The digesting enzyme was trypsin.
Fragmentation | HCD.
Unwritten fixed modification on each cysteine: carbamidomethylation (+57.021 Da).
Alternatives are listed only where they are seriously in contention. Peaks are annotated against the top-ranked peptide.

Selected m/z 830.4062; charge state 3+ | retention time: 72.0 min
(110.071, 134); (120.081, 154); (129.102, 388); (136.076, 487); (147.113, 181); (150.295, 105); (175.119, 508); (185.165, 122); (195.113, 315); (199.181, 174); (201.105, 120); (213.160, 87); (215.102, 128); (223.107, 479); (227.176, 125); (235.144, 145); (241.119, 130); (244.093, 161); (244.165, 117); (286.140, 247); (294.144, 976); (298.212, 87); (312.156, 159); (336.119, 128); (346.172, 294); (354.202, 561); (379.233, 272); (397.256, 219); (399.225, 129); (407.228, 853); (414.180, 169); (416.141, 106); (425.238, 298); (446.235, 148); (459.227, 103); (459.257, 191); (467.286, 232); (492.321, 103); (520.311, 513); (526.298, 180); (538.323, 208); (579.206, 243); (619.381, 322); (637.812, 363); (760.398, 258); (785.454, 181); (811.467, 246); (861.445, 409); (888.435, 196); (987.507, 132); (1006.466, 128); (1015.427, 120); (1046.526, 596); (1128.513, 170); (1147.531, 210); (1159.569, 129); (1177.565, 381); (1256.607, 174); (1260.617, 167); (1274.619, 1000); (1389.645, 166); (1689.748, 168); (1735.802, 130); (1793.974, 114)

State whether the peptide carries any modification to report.
Yes, this peptide carries acetylation on the N-terminus.

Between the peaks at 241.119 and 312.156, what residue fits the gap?
The gap is 71.037, which matches alanine (A), residue mass 71.037.

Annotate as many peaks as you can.
110.071 Imm-H, 120.081 Imm-F, 129.102 y1-H2O, 136.076 Imm-Y, 147.113 y1, 185.165 int IV-CO, 199.181 int LI-CO, 213.160 int IV, 223.107 b2-H2O, 227.176 int LI, 241.119 b2, 244.093 int DQ, 294.144 b3-H2O, 298.212 int ALI, 312.156 b3, 336.119 int YGD, 397.256 y3, 407.228 b4-H2O, 414.180 int FEH, 416.141 int GDQD, 425.238 b4, 520.311 b5-H2O, 526.298 y4, 538.323 b5, 619.381 b6-H2O, 637.812 y11++, 760.398 y6, 861.445 y7, 1046.526 y9, 1177.565 y10, 1256.607 y11-H2O, 1274.619 y11, 1389.645 y12, 1689.748 y15

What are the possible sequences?
(ac)-TPALIVYGDQDPMGQTSFEHLK
Estimated probability: 0.99

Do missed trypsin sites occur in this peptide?
No site was missed.

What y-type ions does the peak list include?
y1, y3, y4, y6, y7, y9, y10, y11, y12 and y15.

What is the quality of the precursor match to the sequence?
theoretical_mz=830.4054; error=+0.9 ppm.

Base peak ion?
At m/z 1274.619: y11, corresponding to the last 11 residues (PMGQTSFEHLK), charge 1+.